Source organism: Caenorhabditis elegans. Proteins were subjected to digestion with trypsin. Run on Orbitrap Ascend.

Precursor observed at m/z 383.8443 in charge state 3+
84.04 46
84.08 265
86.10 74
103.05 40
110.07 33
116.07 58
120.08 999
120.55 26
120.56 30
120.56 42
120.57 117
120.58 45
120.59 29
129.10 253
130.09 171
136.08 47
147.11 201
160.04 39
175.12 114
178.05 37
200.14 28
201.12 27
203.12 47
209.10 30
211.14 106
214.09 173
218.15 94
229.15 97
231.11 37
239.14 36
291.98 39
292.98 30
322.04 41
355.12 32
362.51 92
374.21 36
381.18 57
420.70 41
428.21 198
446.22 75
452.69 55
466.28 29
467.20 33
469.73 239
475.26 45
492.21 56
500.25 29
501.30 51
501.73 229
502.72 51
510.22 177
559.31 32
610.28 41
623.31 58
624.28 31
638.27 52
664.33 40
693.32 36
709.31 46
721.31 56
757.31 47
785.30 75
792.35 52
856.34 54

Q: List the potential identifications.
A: FM[+15.9949]C[+57.0215]H[+57.0215]PSVAK
Match confidence: probable
Runners-up: none

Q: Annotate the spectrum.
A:
- 84.08: imm K-NH3
- 110.07: imm H
- 120.08: imm F
- 129.10: y1-H2O
- 130.09: y1-NH3
- 147.11: y1
- 200.14: y2-H2O
- 201.12: y2-NH3
- 218.15: y2
- 231.11: b2-CH4SO
- 362.51: prec-CH4SO+++
- 428.21: y7++
- 469.73: y8-CH4SO++
- 501.30: y5
- 501.73: y8++

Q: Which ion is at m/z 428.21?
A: That peak, m/z 428.21, is y7++: the last 7 residues (CHPSVAK), charge 2+.

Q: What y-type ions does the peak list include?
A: y1, y2, y5, y7 and y8.

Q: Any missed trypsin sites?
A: Count: 0.

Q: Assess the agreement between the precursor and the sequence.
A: Expected m/z 383.8442; deviation +0.3 ppm.